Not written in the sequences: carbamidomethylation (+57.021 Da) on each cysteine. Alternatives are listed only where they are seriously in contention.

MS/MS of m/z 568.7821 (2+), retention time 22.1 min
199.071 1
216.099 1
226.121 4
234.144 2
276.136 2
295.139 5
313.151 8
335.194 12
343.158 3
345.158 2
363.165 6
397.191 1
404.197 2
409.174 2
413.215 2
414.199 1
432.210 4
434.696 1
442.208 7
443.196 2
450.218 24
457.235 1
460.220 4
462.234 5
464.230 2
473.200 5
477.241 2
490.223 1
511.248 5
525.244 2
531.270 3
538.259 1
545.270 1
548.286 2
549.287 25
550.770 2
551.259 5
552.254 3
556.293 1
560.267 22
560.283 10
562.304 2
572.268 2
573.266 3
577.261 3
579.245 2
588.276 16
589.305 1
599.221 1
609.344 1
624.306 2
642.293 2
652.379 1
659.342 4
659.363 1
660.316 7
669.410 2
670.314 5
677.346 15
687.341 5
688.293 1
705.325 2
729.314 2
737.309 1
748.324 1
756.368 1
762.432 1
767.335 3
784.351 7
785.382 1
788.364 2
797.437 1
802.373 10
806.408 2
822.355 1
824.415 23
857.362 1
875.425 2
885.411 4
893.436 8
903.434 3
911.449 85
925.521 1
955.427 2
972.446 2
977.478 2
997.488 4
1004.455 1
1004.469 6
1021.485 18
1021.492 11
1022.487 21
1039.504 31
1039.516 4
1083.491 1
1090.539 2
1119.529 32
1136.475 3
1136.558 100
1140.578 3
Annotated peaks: 234.144 y2 +SK | 335.194 y3 +T | 450.218 y4 +D | 549.287 y5 +V | 677.346 y6 +Q | 824.415 y7 +F | 911.449 y8 +S | 1039.504 y9 +Q | 226.121 b2 +PQ | 313.151 b3 +S | 460.220 b4 +F | 588.276 b5 +Q | 687.341 b6 +V | 802.373 b7 +D | 903.434 b8 +T | 432.210 y4-H2O | 531.270 y5-H2O | 659.342 y6-H2O | 660.316 y6-NH3 | 806.408 y7-H2O | 404.197 y7-NH3^2 | 893.436 y8-H2O | 1021.492 y9-H2O | 1022.487 y9-NH3 | 511.248 y9-H2O^2 | 295.139 b3-H2O | 442.208 b4-H2O | 443.196 b4-NH3 | 670.314 b6-NH3 | 784.351 b7-H2O | 885.411 b8-H2O | 972.446 b9-H2O | 560.283 a5 | 875.425 a8 | 560.267 precursor-NH3^2 | 1136.558 precursor | 216.099 QS internal | 276.136 FQ internal | 343.158 QVD internal | 345.158 QSF-H2O internal | 363.165 QSF internal | 462.234 SFQV internal
Proposed peptide: PQSFQVDTSK
Certainty: secure, 99%
Formula: C49H77N13O18; Mass error: -1.1 ppm; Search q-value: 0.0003; Protein match: Filamin-A (Flna, Q8BTM8); Protein positions: 1468-1477; Protein's organism: Mus musculus; Precursor neutral mass: 1135.550 Da; Peptide ends: one end was not made by the enzyme; Order not shown by the fragments: S9-K10

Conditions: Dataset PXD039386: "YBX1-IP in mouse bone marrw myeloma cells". The sample derives from Mus musculus. Experimental condition: material: bone marrow myeloma cells; treatment: immunoprecipitation with anti-YBX1 antibody; extract: YBX1 immunoprecipitate, in-gel trypsin digest. Digest: trypsin. Instrument: Q Exactive HF, CID.